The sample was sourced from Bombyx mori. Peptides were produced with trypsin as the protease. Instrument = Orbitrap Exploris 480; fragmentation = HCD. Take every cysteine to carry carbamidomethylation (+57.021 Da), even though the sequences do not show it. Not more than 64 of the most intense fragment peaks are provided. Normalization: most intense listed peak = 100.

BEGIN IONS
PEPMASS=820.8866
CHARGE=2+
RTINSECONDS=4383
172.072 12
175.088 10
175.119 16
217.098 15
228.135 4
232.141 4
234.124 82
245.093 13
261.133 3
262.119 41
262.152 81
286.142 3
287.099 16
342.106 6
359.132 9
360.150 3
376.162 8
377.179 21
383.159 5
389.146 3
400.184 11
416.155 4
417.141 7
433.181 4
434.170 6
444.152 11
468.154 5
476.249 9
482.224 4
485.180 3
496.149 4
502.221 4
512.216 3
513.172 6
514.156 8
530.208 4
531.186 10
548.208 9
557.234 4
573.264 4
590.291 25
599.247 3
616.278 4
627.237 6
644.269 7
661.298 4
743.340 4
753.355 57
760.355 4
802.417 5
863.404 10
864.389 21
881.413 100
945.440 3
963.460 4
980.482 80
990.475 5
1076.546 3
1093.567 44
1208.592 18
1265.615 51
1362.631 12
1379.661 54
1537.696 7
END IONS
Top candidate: NFNGDLVQYNVDSR
Probability correct: 0.99
Not ruled out: none found
PTMs: none; Molecular formula: C70H105N21O25; Precursor error: -0.2 ppm; Matched intensity: 85%; Order not shown by the fragments: N1-F2
Ions assigned: y7 881.413; a2 234.124; y2 262.152; y8 980.482; y6 753.355; y12 1379.661; y11 1265.615; y9 1093.567; b2 262.119; y5 590.291; y7-17 864.389; y3 377.179; y10 1208.592; int(NGD) 287.099; y1 175.119; b2-17 245.093; y12-17 1362.631; int(NG) 172.072; int(NGDL) 400.184; y7-18 863.404; b5-17 531.186; y4 476.249; b3-17 359.132; b5 548.208; b3 376.162; b6-17 644.269; int(FNGD) 434.170; b4 433.181; b7-17 743.340; b4-17 416.155; int(VQ) 228.135; y5-17 573.264; b6 661.298; y8-17 963.460; int(GDL) 286.142; y3-17 360.150; y9-17 1076.546